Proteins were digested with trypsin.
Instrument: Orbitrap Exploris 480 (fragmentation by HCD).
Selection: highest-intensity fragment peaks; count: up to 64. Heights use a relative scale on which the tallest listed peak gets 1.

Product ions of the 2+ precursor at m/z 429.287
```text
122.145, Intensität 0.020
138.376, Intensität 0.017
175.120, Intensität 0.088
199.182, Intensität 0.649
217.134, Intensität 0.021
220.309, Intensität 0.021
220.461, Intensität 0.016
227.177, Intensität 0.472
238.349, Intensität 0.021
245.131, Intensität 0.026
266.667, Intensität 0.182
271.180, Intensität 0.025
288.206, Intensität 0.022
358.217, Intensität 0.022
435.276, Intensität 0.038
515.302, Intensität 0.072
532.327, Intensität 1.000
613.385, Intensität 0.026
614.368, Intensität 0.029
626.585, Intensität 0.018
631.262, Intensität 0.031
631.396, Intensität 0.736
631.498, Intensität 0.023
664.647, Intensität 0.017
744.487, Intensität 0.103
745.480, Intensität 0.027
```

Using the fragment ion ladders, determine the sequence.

At charge 2+, a precursor m/z of 429.287 gives a neutral mass of 856.559 Da.

With water plus a proton (19.018) as the starting point, the y ladder from the C-terminus reads:
y1 175.120: +156.102 = R
y2 288.206: +113.086 = L/I
y3 435.276: +147.070 = F
y4 532.327: +97.051 = P
y5 631.396: +99.069 = V
y6 744.487: +113.091 = L/I
Subtract the last y ion from the whole peptide (MH+): 113.08 = L/I

The assignment is LIVPFLR, and calculation gives its mass as 856.553 Da. Note that the steps do not separate L from I.

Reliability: very high
Ion assignments: y1+ 175.120; y2+ 288.206; y3+ 435.276; y4+ 532.327; y4++ 266.667; y5+ 631.396; y6+ 744.487; b2+ 227.177; y2-NH3+ 271.180; y4-NH3+ 515.302; y5-NH3+ 614.368; a2+ 199.182; internal PF-CO 217.134; internal PF 245.131; internal PFL 358.217